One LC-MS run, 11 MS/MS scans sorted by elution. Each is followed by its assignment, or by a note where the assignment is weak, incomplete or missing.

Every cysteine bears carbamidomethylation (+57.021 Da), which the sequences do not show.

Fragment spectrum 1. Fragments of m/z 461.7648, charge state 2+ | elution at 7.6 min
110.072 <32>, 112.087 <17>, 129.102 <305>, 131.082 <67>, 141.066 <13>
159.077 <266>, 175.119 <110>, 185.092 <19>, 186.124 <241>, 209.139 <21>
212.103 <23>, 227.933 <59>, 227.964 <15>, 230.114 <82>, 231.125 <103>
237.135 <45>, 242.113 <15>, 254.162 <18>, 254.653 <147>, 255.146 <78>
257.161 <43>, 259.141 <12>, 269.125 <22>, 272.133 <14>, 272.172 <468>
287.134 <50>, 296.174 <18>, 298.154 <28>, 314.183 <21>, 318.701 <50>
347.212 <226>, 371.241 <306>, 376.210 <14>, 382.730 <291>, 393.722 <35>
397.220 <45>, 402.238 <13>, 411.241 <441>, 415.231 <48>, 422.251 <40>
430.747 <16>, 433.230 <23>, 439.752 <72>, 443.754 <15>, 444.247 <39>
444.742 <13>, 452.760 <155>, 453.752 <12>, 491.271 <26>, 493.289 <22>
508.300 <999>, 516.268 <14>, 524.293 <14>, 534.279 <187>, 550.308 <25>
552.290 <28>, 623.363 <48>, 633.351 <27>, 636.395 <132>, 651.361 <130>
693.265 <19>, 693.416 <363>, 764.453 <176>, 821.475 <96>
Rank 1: TGAGKHVPR
Reliability: near certain, 99%
Other candidates: none found
Precursor mass error: +0.6 ppm
Residues the ladder does not order: none
Assigned peaks: {"508.300": "y_4", "272.172": "y_2", "411.241": "y_8^2+", "693.416": "y_6", "371.241": "y_3", "382.730": "y_7^2+", "159.077": "b_2", "186.124": "internal GK", "347.212": "y_6^2+", "534.279": "b_6-18", "764.453": "y_7", "452.760": "parent-18^2+", "254.653": "y_4^2+", "636.395": "y_5", "651.361": "b_7", "175.119": "y_1", "821.475": "y_8", "230.114": "b_3", "255.146": "y_2-17", "131.082": "a_2", "287.134": "b_4", "318.701": "y_5^2+", "415.231": "b_5", "623.363": "a_7", "237.135": "internal HV", "397.220": "b_5-18", "257.161": "internal AGK", "422.251": "internal GKHV", "110.072": "Imm-H", "552.290": "b_6", "633.351": "b_7-18", "491.271": "y_4-17", "212.103": "b_3-18", "269.125": "b_4-18", "209.139": "internal HV-28", "314.183": "internal GAGK", "254.162": "y_2-18", "112.087": "Imm-R-17", "524.293": "a_6", "141.066": "b_2-18", "259.141": "a_4"}

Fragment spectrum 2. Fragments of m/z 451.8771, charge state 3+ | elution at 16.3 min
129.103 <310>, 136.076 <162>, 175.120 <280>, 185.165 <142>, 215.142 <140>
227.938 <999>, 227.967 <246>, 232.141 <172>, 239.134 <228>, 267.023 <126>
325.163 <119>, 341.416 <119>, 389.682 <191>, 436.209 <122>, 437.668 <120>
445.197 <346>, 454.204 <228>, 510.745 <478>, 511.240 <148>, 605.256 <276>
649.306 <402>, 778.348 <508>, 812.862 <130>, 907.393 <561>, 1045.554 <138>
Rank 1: M[+15.9949]SVIEEGDCK[+14.0157]R
Reliability: likely, 65%
Other candidates: M[+15.9949]SVIEEGD[+14.0157]CKR (long shot, 20%)
The peaks do not settle the modification site.
Assigned peaks (first sequence): {"907.393": "y_7", "778.348": "y_6", "510.745": "y_8^2+", "649.306": "y_5", "445.197": "y_7-18^2+", "175.120": "y_1", "239.134": "y_3^2+", "454.204": "y_7^2+", "389.682": "y_6^2+", "325.163": "y_5^2+"}

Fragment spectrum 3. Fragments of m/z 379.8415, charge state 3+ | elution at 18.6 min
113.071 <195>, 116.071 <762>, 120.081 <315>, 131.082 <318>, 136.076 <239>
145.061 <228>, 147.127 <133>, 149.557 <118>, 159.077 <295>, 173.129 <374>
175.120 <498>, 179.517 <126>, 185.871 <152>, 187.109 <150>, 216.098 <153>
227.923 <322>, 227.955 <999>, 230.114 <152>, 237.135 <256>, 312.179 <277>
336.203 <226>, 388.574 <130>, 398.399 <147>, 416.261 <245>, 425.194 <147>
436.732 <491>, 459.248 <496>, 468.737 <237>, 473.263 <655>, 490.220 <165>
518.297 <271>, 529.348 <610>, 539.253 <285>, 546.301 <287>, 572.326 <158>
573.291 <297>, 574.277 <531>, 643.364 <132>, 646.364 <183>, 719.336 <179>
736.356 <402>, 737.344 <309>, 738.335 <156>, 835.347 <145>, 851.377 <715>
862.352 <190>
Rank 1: ASGAN[+0.9840]YNFHR
Reliability: likely, 65%
Other candidates: ASGANYN[+0.9840]FHR (long shot, 35%)
The peaks do not settle the modification site.
Assigned peaks (first sequence): {"851.377": "y_6", "175.120": "y_1", "459.248": "y_3", "736.356": "y_5", "131.082": "a_2", "120.081": "Imm-F", "573.291": "y_4", "159.077": "b_2", "312.179": "y_2", "136.076": "Imm-Y", "490.220": "y_8^2+", "216.098": "b_3"}

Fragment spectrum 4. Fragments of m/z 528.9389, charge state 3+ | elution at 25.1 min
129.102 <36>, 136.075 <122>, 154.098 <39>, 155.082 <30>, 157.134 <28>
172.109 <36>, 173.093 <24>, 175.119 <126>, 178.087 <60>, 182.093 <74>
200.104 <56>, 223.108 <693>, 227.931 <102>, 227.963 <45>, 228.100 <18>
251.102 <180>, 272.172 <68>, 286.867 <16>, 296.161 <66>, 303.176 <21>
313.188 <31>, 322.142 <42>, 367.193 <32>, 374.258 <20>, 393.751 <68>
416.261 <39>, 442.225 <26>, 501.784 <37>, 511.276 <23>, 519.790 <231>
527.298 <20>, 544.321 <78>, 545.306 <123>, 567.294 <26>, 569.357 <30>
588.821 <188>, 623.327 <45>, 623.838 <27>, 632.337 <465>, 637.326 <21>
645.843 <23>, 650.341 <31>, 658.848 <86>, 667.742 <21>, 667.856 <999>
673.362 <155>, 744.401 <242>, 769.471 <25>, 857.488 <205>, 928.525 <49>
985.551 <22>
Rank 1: SYASSSSETVAR[+14.0157]GLR
Reliability: likely, 80%
Other candidates: none found
Assigned peaks: {"667.856": "y_13^2+", "223.108": "a_2", "632.337": "y_12^2+", "588.821": "y_11^2+", "251.102": "b_2", "175.119": "y_1", "545.306": "y_10^2+", "136.075": "Imm-Y", "658.848": "y_13-18^2+", "393.751": "y_7^2+", "623.327": "y_12-18^2+", "322.142": "b_3", "501.784": "y_9^2+", "569.357": "y_5-17", "769.471": "y_7-17", "985.551": "y_9-17"}

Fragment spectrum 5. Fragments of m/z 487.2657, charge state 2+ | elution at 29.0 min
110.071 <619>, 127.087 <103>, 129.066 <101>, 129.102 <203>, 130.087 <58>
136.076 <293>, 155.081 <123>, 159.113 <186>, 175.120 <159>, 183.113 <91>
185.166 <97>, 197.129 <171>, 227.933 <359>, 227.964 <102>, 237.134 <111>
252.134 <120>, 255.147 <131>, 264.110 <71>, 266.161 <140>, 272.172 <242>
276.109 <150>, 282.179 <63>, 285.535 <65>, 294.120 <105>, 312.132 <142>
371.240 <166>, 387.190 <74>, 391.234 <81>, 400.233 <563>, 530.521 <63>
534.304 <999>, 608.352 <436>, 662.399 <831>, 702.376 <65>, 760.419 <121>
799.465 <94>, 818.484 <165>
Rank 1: SSHKYVPR
Reliability: near certain, 99%
Other candidates: none found
Precursor mass error: +2.8 ppm
Protein: Tubulin beta-3 chain (Tubb3, Q9ERD7)
Residues the ladder does not order: none
Assigned peaks: {"534.304": "y_4", "662.399": "y_5", "110.071": "Imm-H", "400.233": "y_6^2+", "136.076": "Imm-Y", "272.172": "y_2", "197.129": "internal VP", "371.240": "y_3", "175.120": "y_1", "312.132": "b_3", "266.161": "internal HK", "255.147": "y_2-17", "294.120": "b_3-18", "799.465": "y_6", "391.234": "internal KYV"}

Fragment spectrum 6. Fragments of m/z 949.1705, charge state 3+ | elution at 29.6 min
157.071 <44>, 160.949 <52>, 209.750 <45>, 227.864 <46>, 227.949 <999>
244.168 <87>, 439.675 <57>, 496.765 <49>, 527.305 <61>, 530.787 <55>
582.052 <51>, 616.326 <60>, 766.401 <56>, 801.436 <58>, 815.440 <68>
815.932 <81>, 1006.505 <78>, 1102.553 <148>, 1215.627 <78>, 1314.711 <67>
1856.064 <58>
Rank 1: APAPSPAREEPKAEVVLNSQQTAAGTPK at M+1
Reliability: toss-up, 60%
Other candidates: none found
Assigned peaks: {"1102.553": "y_11", "244.168": "y_2", "1006.505": "b_10", "1215.627": "y_12", "815.440": "b_16^2+", "1314.711": "y_13", "616.326": "b_12^2+"}

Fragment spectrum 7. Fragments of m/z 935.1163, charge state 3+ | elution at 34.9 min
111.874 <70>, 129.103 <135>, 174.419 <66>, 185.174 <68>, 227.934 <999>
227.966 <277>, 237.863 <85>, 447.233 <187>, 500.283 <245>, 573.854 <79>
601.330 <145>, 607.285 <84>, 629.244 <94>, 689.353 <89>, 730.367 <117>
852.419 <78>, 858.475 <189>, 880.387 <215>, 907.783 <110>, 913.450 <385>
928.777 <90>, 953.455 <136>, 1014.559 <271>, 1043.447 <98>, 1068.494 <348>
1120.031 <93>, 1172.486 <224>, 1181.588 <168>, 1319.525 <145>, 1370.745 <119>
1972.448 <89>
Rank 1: RTGYESGEYEM[+15.9949]LGEGLGVKETPQQK at M+1
Reliability: very likely, 90%
Other candidates: none found
Protein: Dynactin subunit 2 (Dctn2, A0AAX6RJY0)
Residues the ladder does not order: R1-E5, S6-E8, G13-L16, G17-V18, P22-K25
Assigned peaks: {"913.450": "parent-64^3+", "1014.559": "y_9", "500.283": "y_4", "1172.486": "b_10", "880.387": "b_8", "858.475": "y_7", "1319.525": "b_11", "601.330": "y_5", "953.455": "y_17-17^2+", "129.103": "y_1-18", "1370.745": "y_13", "730.367": "y_6", "1043.447": "b_9", "928.777": "parent-18^3+", "607.285": "b_5"}

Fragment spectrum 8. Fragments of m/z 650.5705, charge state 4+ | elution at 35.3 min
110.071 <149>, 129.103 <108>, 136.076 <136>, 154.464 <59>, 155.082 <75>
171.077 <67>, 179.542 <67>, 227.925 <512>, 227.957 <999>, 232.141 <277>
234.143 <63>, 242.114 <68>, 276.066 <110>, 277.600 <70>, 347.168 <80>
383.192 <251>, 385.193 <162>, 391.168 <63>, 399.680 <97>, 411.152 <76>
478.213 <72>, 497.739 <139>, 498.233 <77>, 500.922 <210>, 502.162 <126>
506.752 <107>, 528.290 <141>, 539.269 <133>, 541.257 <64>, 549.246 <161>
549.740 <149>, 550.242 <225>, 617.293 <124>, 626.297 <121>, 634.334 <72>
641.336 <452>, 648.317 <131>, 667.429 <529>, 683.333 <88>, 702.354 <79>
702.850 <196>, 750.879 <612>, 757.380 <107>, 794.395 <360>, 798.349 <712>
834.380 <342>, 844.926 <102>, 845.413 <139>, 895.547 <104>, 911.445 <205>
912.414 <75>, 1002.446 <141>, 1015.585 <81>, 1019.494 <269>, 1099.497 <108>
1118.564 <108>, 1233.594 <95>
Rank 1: NRNPGSGDLTSPGLDVGKGEVAMN[+0.9840]GR
Reliability: near certain, 99%
Other candidates: none found
Precursor mass error: +2.8 ppm
Protein: Aspartyl aminopeptidase (Dnpep, A0AAX6QLM2)
Residues the ladder does not order: N1-N3, P4-G5, G13-L14, G17-K18, G19-E20, G25-R26
Assigned peaks: {"798.349": "b_8", "750.879": "y_15^2+", "794.395": "y_16^2+", "834.380": "y_8", "232.141": "y_2", "1019.494": "y_10", "383.192": "internal PGLD", "500.922": "y_15^3+", "911.445": "b_9", "385.193": "b_3", "549.246": "y_5", "497.739": "b_10-18^2+", "539.269": "b_5", "648.317": "y_6", "617.293": "y_12^2+", "626.297": "b_6", "1118.564": "y_11", "506.752": "b_10^2+", "844.926": "y_17^2+", "399.680": "b_8^2+", "1233.594": "y_12", "683.333": "b_7", "347.168": "y_3", "702.354": "y_14^2+", "498.233": "b_10-17^2+", "155.082": "internal PG", "478.213": "y_4", "242.114": "internal PGS", "541.257": "b_11-18^2+", "391.168": "b_8-17^2+"}

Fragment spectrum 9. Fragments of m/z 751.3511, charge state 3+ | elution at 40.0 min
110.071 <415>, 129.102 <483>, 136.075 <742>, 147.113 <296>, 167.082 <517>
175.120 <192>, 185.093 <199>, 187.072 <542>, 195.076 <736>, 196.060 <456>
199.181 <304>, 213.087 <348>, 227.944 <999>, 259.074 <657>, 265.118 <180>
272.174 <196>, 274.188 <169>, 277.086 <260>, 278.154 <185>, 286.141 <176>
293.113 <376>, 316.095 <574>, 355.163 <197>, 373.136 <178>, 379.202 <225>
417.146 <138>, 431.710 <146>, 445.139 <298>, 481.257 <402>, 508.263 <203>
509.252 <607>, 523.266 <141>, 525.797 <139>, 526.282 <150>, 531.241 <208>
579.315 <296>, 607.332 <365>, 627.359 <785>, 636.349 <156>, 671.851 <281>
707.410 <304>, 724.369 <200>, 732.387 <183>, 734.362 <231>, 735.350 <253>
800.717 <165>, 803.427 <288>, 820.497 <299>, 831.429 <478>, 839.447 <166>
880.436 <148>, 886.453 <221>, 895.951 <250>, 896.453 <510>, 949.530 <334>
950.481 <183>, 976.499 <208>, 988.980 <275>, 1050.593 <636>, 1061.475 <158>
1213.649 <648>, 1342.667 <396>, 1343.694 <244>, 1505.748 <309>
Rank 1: EMGEEGIYEYTEIKTVTMK at M+1
Reliability: very likely, 90%
Other candidates: none found
Protein: aldehyde dehydrogenase (NAD(+)) (LOC101696832, A0AAX6RPB0)
Residues the ladder does not order: E1-I7, T15-V16
Assigned peaks: {"136.075": "Imm-Y", "1213.649": "y_10", "1050.593": "y_9", "129.102": "y_1-18", "1342.667": "y_11", "607.332": "y_10^2+", "949.530": "y_8", "1505.748": "y_12", "707.410": "y_6", "820.497": "y_7", "579.315": "y_5", "147.113": "y_1", "671.851": "y_11^2+", "379.202": "y_3", "278.154": "y_2", "373.136": "internal GEEG", "525.797": "y_9^2+"}

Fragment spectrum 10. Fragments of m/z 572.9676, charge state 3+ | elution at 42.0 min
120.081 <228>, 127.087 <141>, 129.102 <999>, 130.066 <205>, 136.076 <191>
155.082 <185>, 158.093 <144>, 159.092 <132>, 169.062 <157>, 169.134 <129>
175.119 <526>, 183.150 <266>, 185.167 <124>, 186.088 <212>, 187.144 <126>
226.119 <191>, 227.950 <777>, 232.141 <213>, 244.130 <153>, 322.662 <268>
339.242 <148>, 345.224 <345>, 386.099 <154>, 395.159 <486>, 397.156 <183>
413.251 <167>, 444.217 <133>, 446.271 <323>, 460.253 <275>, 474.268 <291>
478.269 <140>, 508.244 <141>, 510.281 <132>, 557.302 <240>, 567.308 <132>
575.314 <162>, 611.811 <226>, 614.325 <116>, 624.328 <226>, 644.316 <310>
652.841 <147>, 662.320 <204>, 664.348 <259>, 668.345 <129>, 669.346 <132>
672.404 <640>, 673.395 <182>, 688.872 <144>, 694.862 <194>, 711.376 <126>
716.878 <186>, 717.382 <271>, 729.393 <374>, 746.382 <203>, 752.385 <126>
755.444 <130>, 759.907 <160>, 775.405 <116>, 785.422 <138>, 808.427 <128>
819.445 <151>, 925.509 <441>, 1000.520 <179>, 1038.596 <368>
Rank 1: LKEDQPWM[+15.9949]VVEGIR at M+1
Reliability: very likely, 95%
Other candidates: none found
Residues the ladder does not order: L1-P6, G12-I13
Assigned peaks: {"672.404": "y_6", "175.119": "y_1", "345.224": "y_3", "474.268": "y_4", "819.445": "y_7", "158.093": "y_1-17", "159.092": "Imm-W", "755.444": "y_7-64", "711.376": "b_6"}

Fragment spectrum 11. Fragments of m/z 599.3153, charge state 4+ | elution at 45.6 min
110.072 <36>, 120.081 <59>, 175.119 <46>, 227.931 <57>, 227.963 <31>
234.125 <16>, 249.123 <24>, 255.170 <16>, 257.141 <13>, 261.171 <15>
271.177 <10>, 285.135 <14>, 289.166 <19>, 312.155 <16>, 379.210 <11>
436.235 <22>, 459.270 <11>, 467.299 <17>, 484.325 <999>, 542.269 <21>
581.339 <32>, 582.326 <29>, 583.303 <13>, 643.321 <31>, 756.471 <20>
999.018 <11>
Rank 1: HFLSGDEPREKIDLLTYFGR at M+1
Reliability: very likely, 85%
Other candidates: none found
Residues the ladder does not order: H1-F2, L3-G5, D6-L15, T16-Y17, F18-G19
Assigned peaks: {"120.081": "Imm-F", "175.119": "y_1", "110.072": "Imm-H", "643.321": "y_5", "542.269": "b_5", "234.125": "b_4-18^2+", "285.135": "b_2", "257.141": "a_2", "999.018": "b_17-18^2+", "379.210": "y_3"}

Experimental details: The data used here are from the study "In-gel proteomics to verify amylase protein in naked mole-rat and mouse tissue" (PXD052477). Species in the dataset: Mus musculus and Heterocephalus glaber. Sample conditions: extract: in-gel tryptic digest. Digest: trypsin. Mass spectrometer: Orbitrap Exploris 480. Fragmentation method: HCD.